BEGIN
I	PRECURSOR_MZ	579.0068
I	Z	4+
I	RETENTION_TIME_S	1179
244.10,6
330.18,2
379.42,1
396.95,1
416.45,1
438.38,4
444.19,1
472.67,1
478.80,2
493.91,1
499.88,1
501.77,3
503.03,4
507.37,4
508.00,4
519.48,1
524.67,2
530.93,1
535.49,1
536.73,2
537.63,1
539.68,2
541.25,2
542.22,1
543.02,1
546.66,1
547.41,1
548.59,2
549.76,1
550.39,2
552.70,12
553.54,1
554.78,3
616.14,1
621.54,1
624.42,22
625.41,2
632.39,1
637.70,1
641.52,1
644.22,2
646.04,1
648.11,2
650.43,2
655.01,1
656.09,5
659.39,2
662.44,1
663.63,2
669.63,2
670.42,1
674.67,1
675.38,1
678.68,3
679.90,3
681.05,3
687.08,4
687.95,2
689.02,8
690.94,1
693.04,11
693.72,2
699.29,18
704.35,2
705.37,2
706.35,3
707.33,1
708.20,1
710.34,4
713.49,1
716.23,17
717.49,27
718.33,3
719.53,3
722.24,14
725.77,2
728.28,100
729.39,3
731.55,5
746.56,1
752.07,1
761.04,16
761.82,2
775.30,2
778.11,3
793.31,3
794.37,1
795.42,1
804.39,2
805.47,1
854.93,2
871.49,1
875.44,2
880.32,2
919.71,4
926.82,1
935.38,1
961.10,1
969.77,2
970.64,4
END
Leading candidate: MSEKETSSGEDQESESKAEPK
Estimated confidence: very strong, 99%
Mods: none
Calculated monoisotopic mass: 2311.9962 Da
Mass error: +0.8 ppm
Share of listed intensity explained: 56%
Bonds covered: 9 of 20
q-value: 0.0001
From protein: Rab effector MyRIP (Myrip, Q8K3I4)
Residues: 591-611
Neutral mass: 2311.998 Da
Residues whose order the peaks leave open: E3-T6, D11-E13, S14-E19, P20-K21
What each peak is: 244.10 [y2+], 438.38 [y8++], 624.42 [y11++], 689.02 [y12++], 693.04 [y19-H2O+++], 699.29 [y19+++], 706.35 [b6+], 707.33 [b6+ M+1], 717.49 [y13++], 722.24 [y20-H2O+++], 728.28 [y20+++], 761.04 [y14++], 775.30 [b7-H2O+], 793.31 [b7+], 794.37 [b7+ M+1], 804.39 [y15++]

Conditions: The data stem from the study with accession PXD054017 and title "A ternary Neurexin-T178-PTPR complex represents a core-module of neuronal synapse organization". Organisms in this study: Mus musculus and Rattus norvegicus. Recorded for this sample: material: brain membrane fraction; genotype: NRX3 knockout; treatment: affinity purification with anti-NRX3; method: Orbitrap Elite, CID top10. Cleavage enzyme: trypsin. The fragmentation method was CID. Fragment tolerance: 0.5 m/z.